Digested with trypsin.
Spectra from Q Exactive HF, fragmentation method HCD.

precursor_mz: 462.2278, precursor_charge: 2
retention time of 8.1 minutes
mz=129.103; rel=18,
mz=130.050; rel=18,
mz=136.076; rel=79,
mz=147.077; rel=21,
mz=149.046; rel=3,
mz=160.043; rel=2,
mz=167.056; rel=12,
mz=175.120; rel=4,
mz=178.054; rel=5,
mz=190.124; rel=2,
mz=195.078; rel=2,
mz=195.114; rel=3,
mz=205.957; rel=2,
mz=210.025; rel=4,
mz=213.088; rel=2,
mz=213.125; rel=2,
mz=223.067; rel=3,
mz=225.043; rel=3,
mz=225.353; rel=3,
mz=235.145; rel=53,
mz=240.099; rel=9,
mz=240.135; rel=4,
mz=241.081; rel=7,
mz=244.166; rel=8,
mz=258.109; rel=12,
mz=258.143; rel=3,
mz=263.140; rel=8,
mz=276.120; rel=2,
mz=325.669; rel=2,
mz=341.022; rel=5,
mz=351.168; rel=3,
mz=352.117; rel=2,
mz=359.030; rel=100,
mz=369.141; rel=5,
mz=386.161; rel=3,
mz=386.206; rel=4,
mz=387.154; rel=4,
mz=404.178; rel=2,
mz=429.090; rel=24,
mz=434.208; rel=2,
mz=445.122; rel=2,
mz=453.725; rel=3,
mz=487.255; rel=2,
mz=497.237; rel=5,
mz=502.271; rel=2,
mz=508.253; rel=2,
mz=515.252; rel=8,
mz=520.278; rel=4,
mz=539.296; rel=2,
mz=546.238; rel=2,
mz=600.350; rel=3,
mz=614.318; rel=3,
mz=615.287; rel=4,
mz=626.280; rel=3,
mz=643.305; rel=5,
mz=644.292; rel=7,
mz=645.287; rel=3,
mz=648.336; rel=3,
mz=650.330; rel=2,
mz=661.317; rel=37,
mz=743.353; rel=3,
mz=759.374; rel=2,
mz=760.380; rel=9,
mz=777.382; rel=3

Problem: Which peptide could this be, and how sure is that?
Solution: {"YVKEQEQ": "near certain, 98%"}

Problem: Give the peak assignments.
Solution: 130.050 -> y1-NH3 | 136.076 -> Imm-Y | 147.077 -> y1 | 235.145 -> a2 | 258.109 -> y2-H2O | 263.140 -> b2 | 276.120 -> y2 | 386.206 -> internal KEQ | 387.154 -> y3-NH3 | 404.178 -> y3 | 502.271 -> b4-H2O | 520.278 -> b4 | 643.305 -> y5-H2O | 644.292 -> y5-NH3 | 648.336 -> b5 | 661.317 -> y5 | 743.353 -> y6-NH3 | 759.374 -> b6-H2O | 760.380 -> y6 | 777.382 -> b6

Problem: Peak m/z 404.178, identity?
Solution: The peak at m/z 404.178 is y3: the last 3 residues (QEQ), charge 1+.